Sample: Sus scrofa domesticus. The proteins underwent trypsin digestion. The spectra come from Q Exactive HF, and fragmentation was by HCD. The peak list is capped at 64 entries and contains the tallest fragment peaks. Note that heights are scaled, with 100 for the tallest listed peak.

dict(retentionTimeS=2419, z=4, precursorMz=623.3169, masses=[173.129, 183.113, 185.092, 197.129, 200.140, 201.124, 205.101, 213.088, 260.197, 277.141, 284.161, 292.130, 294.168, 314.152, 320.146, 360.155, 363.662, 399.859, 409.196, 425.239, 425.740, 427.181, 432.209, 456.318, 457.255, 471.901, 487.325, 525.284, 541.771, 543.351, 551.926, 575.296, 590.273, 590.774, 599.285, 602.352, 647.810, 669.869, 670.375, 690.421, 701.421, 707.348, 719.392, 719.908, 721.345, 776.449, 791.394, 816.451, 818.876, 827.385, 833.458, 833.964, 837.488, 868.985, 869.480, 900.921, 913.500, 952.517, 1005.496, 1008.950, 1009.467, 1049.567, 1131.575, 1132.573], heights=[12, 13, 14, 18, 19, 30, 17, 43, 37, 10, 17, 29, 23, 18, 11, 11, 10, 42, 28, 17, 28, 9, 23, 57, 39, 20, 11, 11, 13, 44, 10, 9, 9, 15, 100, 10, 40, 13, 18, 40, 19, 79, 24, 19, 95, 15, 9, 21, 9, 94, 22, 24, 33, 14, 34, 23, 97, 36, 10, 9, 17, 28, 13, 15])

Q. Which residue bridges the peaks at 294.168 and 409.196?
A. Observed difference: 115.028. Matching residue: aspartate (D). Residue mass: 115.027.

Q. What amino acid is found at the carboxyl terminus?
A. It is lysine (K).

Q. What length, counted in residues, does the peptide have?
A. 21 residues in total.

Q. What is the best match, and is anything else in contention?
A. HRDETSLSRDPFPDFFSPVLK 99%

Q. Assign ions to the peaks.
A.
b10 2+	599.285
b12 2+	721.345
b14 2+	827.385
y4	456.318
y5	543.351
DP internal	213.088
b10 3+	399.859
b11 2+	647.810
y6	690.421
y2	260.197
y8	952.517
y7	837.488
SL internal	201.124
y9	1049.567
b3	409.196
b15 2+	900.921
b11 3+	432.209
b2	294.168
PV internal	197.129
b3 2+	205.101
SPV internal	284.161
b10-NH3 2+	590.774
SP internal	185.092
b9 2+	541.771
SL-H2O internal	183.113
SL-CO internal	173.129
DPF internal	360.155
y9 2+	525.284
b5 2+	320.146
b2-NH3	277.141
b14 3+	551.926
b6 2+	363.662
b10-H2O 2+	590.273
b14-NH3 2+	818.876

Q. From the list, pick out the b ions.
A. b2, b3, b5, b6, b9, b10, b11, b12, b14 and b15.

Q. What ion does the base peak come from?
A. The identity of the m/z 599.285 peak is b10 2+: the first 10 residues (HRDETSLSRD), charge 2+.

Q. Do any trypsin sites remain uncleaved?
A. Cleavage did not occur after R2 and R9; the total is 2.

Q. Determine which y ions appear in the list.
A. y2, y4, y5, y6, y7, y8 and y9.